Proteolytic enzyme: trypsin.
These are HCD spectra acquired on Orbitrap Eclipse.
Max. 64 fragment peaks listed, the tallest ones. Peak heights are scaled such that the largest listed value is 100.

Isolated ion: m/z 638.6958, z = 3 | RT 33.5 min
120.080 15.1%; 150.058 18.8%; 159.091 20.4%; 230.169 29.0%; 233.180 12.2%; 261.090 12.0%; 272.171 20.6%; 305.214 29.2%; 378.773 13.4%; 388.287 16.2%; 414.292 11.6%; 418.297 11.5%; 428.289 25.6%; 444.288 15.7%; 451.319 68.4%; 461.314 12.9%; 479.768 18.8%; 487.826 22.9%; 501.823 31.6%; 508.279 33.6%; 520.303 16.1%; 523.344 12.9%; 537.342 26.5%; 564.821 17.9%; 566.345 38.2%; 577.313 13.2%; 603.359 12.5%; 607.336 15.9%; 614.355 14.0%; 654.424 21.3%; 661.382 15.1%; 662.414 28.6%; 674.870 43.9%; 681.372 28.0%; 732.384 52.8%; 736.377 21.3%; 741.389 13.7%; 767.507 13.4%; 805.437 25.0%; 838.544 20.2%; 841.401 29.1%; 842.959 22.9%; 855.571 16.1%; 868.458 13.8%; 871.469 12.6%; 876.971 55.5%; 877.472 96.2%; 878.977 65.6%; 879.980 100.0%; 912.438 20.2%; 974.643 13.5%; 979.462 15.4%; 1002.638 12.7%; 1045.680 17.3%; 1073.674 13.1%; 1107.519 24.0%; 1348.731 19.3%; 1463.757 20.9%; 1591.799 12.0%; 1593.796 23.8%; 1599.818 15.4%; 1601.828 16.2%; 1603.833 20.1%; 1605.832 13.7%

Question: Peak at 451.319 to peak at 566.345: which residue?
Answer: A difference of 115.026 is observed; it matches aspartate (D), residue mass 115.027.

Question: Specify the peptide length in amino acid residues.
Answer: The peptide is 11 residues long.

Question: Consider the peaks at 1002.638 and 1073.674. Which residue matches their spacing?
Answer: Gap 71.036: alanine (A), residue mass 71.037.

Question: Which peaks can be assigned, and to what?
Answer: [(451.32, "y1+"), (566.35, "y2+"), (681.37, "y3+"), (841.40, "y4+"), (912.44, "y5+"), (461.31, "b1+"), (855.57, "b5+"), (428.29, "b5++"), (1002.64, "b6+"), (501.82, "b6++"), (1073.67, "b7+"), (537.34, "b7++"), (1348.73, "b9+"), (674.87, "b9++"), (1463.76, "b10+"), (732.38, "b10++"), (654.42, "b3-NH3+"), (767.51, "b4-NH3+"), (838.54, "b5-NH3+"), (974.64, "a6+"), (1045.68, "a7+"), (120.08, "immonium F"), (305.21, "whole tag")]

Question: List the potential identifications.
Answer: [+304.2071]-RPLLAFAC[+57.0215]DDK[+304.2071] - 0.99

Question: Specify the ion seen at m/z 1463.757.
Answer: m/z: 1463.757 | Ion: b10+ | Description: the first 10 residues (RPLLAFACDD), charge 1+

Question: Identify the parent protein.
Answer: THO complex subunit 3 (THOC3, Q96J01), residues 319 to 329.

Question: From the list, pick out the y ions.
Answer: y1, y2, y3, y4 and y5.

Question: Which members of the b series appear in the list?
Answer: b1, b5, b6, b7, b9 and b10.